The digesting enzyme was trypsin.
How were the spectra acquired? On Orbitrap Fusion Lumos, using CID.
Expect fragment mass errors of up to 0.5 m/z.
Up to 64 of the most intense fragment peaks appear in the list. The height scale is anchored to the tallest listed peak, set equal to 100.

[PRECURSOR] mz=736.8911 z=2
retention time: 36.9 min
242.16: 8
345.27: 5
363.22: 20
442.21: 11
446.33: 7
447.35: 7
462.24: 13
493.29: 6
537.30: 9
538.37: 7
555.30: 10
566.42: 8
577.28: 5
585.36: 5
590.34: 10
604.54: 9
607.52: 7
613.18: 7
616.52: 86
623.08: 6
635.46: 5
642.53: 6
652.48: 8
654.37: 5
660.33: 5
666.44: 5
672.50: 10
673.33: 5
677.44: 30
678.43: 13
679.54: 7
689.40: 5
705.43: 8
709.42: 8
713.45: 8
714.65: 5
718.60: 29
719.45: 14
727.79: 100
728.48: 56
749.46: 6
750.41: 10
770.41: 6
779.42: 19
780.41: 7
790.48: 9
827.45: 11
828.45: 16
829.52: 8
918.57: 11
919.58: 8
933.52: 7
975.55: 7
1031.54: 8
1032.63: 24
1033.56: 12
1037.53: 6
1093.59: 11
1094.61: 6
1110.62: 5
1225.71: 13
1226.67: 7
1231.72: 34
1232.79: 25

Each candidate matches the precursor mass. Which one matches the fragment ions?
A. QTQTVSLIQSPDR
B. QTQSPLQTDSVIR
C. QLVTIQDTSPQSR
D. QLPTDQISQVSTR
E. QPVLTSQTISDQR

Pick D, QLPTDQISQVSTR.

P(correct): 99%
Fragment assignments: 727.79 prec-18^2, 616.52 y11^2, 1231.72 y11, 677.44 y6, 1232.79 y11 isotope, 363.22 y3, 779.42 b7-17, 678.43 y6 isotope, 462.24 y4, 1033.56 y9, 1093.59 b10-17, 918.57 y8, 590.34 y5, 555.30 b5, 790.48 y7, 537.30 b5-18, 919.58 y8 isotope, 242.16 b2, 780.41 b7-17 isotope, 1094.61 b10-17 isotope, 666.44 b6-17, 1110.62 b10, 345.27 y3-18, 660.33 y6-17